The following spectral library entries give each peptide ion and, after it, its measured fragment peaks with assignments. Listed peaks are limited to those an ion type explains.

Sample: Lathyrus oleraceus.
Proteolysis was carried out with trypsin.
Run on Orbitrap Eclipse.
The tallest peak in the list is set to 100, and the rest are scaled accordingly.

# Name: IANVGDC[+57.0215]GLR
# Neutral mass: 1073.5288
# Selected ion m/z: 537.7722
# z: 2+
m/z|int|assignment
677.305|100|y(6)
890.415|50|y(8)
86.096|41|Imm-L/I
505.256|29|y(4)
776.373|28|y(7)
299.172|26|b(3)
157.133|26|a(2)
961.452|25|y(9)
186.124|19|int NV-CO
185.129|19|b(2)
620.283|10|y(5)
873.388|8|y(8)-NH3
944.425|8|y(9)-NH3
175.119|7|y(1)
370.246|7|a(4)
186.087|6|int AN
87.055|6|Imm-N
214.119|4|int NV
345.225|3|y(3)
388.691|3|y(7)++
398.241|3|b(4)
285.156|2|int ANV
488.230|2|y(4)-NH3
88.039|2|Imm-D
660.279|2|y(6)-NH3
472.717|2|y(9)-NH3++
529.260|1|p-NH3++
271.177|1|a(3)
445.711|1|y(8)++
659.295|1|y(6)-H2O
158.093|1|y(1)-NH3
Certainty: almost certain, 99%